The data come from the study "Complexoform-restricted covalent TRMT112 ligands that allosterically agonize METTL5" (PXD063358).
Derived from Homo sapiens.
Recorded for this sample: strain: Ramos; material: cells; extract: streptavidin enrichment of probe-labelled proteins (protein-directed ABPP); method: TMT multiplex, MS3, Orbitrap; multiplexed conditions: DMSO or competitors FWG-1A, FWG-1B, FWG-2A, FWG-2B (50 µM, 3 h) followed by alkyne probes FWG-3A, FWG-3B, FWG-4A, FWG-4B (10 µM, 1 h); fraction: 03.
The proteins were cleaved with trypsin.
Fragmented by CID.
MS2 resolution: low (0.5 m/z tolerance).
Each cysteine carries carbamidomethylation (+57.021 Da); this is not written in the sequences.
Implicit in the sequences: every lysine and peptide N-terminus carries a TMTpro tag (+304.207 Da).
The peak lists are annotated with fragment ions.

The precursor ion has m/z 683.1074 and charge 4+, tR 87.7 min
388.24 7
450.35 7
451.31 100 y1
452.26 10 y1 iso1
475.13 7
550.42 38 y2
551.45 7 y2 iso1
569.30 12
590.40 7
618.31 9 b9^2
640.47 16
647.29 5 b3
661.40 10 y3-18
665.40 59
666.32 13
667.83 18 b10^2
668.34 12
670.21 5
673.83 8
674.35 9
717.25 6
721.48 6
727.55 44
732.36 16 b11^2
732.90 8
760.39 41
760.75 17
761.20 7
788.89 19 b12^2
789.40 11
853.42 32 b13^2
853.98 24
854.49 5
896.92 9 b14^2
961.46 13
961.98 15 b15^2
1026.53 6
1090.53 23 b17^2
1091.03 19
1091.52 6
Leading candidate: EGRPSGEAFVELESEEEVK (confidence 0.99)
PTMs: only the fixed ones
Elemental formula: C106[13C]14H191N25[15N]4O42
Precursor error: -1.7 ppm
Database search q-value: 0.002
Protein match: Heterogeneous nuclear ribonucleoprotein H2 (HNRNPH2, P55795)
Location: 50-68
Taxon: Homo sapiens
Measured neutral mass: 2728.400 Da
Order taken from the database: E1-R3, P4-F9